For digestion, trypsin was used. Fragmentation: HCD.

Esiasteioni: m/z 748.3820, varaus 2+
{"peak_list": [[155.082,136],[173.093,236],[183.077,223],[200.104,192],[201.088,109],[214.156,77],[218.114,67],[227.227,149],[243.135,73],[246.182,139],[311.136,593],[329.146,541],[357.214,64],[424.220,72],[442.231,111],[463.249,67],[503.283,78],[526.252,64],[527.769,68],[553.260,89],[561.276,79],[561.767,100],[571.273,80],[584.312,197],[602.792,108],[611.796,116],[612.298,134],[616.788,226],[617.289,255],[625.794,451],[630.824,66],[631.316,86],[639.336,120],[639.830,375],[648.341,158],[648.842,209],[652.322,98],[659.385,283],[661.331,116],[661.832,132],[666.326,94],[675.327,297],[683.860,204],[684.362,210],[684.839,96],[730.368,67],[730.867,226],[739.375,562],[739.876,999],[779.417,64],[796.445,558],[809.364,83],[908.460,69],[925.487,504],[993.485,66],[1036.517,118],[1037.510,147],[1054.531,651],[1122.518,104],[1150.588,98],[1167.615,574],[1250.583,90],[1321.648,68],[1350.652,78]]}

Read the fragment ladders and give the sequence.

The precursor has m/z 748.3820 and charge 2+, which gives a neutral mass of 1494.749 Da.

In the y series, reading runs from the C-terminus and begins at water plus a proton (19.018):
y2 246.182: +227.164 = possibly K + V
y4 503.283: +257.101 = possibly A + W, or E + Q
y5 659.385: +156.102 = R
y6 796.445: +137.060 = H
y7 925.487: +129.042 = E
y8 1054.531: +129.044 = E
y9 1167.615: +113.084 = L/I
Going from the last y ion to the whole peptide (MH+): 328.14 = a stretch that the mass alone does not identify

b series, N-terminal end first, starting from the mass of a proton (1.007):
b2 201.088: +200.081 = possibly A + E, or C + P
b3 329.146: +128.058 = Q
b4 442.231: +113.085 = L/I
b5 571.273: +129.042 = E
b? 993.485: +422.212 = a stretch that the mass alone does not identify
b? 1122.518: +129.033 = E
b? 1250.583: +128.065 = Q
Delta (MH+ - H2O - last b): 227.16 = possibly K + V

Result: (200.081 Da)QLEEHREQ(227.164 Da), incomplete where a mass is shown. I and L are not distinguished.

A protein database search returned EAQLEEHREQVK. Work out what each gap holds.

200.081 Da is EA, whose residues add up to 200.080.
227.164 Da is VK, whose residues add up to 227.163.
Whole peptide: calculated 1494.743 Da, measured 1494.749.

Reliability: firm
Ions assigned: a2 = 173.093 | b2-H2O = 183.077 | internal-AQ = 200.104 | b2 = 201.088 | internal-LE = 243.135 | y2 = 246.182 | b3-H2O = 311.136 | b3 = 329.146 | y3-NH3 = 357.214 | b4-H2O = 424.220 | b4 = 442.231 | y7++ = 463.249 | y4 = 503.283 | y8++ = 527.769 | b5-H2O = 553.260 | b9++ = 561.767 | b5 = 571.273 | y9++ = 584.312 | b10-H2O++ = 616.788 | b10-H2O++ 13C = 617.289 | b10++ = 625.794 | y10-H2O++ = 639.336 | y10-NH3++ = 639.830 | y10++ = 648.341 | y10++ 13C = 648.842 | y5 = 659.385 | b11-H2O++ = 666.326 | b11++ = 675.327 | y11++ = 683.860 | y11++ 13C = 684.362 | precursor-H2O++ = 739.375 | precursor-H2O++ 13C = 739.876 | y6-NH3 = 779.417 | y6 = 796.445 | y7-NH3 = 908.460 | y7 = 925.487 | b8 = 993.485 | y8-H2O = 1036.517 | y8-NH3 = 1037.510 | y8 = 1054.531 | b9 = 1122.518 | y9-NH3 = 1150.588 | y9 = 1167.615 | b10 = 1250.583